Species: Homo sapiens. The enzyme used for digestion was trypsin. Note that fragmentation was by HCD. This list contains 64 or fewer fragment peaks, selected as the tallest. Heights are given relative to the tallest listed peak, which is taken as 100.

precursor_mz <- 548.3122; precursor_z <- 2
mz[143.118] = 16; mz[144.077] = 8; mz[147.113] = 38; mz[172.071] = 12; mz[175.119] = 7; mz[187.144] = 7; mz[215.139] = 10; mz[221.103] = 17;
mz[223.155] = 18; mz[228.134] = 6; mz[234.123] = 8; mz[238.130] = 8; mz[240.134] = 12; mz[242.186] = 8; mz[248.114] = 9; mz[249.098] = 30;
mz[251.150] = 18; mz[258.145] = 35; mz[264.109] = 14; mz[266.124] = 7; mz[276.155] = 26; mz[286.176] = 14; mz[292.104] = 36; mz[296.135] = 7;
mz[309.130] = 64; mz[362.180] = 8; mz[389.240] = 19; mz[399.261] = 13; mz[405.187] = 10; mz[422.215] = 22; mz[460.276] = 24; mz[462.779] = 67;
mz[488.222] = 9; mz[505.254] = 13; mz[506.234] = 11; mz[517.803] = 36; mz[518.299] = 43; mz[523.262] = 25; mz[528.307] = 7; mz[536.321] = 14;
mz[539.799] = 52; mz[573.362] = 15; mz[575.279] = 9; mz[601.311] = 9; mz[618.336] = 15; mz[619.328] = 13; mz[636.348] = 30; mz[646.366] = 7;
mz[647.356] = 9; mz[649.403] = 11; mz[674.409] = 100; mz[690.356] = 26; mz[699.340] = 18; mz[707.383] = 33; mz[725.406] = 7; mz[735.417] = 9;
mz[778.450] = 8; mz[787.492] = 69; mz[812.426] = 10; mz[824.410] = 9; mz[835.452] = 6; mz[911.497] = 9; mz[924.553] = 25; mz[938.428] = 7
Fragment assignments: 674.409 (y6), 787.492 (y7), 462.779 (y8++), 309.130 (b2), 539.799 (p-NH3++), 147.113 (y1), 292.104 (b2-NH3), 258.145 (y2-H2O), 707.383 (b6), 636.348 (b5), 276.155 (y2), 690.356 (b6-NH3), 523.262 (b4), 924.553 (y8), 460.276 (y4), 422.215 (b3), 389.240 (y3), 251.150 (int. HI), 223.155 (int. HI-CO), 573.362 (y5), 618.336 (b5-H2O), 286.176 (int. TLA), 399.261 (int. ITLA), 505.254 (b4-H2O), 172.071 (b1), 506.234 (b4-NH3), 215.139 (int. IT), 405.187 (b3-NH3), 144.077 (a1), 187.144 (int. IT-CO)
Call: [Carbamyl]-QHITLALEK, secure, 99%
PTMs: carbamylation on the N-terminus
Explained intensity: 68%
Bond coverage: 8 of 8
Protein match: MICOS complex subunit MIC60 (IMMT, Q16891)